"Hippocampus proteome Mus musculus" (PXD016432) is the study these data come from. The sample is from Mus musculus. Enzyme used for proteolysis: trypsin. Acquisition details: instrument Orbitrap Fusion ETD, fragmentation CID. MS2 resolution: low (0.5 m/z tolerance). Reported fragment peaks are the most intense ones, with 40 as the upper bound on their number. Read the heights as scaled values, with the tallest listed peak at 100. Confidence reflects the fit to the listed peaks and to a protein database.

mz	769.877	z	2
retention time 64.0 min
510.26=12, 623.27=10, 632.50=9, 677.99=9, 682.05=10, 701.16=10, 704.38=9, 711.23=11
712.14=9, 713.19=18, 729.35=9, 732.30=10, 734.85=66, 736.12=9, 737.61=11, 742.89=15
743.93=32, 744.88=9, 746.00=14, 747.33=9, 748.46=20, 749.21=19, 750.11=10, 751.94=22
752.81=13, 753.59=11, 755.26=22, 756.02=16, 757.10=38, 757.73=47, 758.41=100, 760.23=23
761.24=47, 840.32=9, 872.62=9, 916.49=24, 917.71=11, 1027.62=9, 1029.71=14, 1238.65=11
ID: unidentified
Measured neutral mass: 1537.739 Da